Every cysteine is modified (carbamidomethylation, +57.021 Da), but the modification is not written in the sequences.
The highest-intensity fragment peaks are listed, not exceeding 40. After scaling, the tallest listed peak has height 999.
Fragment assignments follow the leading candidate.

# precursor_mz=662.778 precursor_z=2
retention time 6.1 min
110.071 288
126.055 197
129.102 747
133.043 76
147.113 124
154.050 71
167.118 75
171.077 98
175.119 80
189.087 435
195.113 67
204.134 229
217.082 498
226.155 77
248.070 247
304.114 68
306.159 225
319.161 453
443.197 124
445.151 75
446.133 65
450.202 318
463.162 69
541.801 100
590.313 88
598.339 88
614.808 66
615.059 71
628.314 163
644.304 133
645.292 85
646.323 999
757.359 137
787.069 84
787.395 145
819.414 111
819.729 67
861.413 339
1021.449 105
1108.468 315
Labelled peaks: 147.113 [y1], 204.134 [y2], 319.161 [y3], 450.202 [y4], 646.323 [y6], 861.413 [y8], 1021.449 [y9], 1108.468 [y10], 217.082 [b2], 304.114 [b3], 129.102 [y1-18], 757.359 [y7-17], 446.133 [b4-18], 189.087 [a2], 248.070 [int. SC], 443.197 [int. PVMN[+0.9840]], 463.162 [int. SCSQ], 133.043 [Imm-C(cam)]
Top hit: SESCSQPVMN[+0.9840]GK
Match probability: 0.99
Mods: deamidation on N10
Chemical formula: C51H85N15O22S2
Calculated mass: 1323.5435 Da
Intensity explained: 69%
Cleavages seen: 8 of 11
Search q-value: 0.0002
Precursor neutral mass: 1323.541 Da

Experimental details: Organism(s): Homo sapiens. The study asks how the deubiquitinase JOSD2 promotes non-small cell lung cancer growth, and it identifies LKB1 as a substrate whose kinase activity JOSD2 suppresses. Conditions of this sample: material: cell lysate affinity pull-down. Digestion: trypsin. Fragmentation was carried out by HCD, with Q Exactive Plus as the instrument.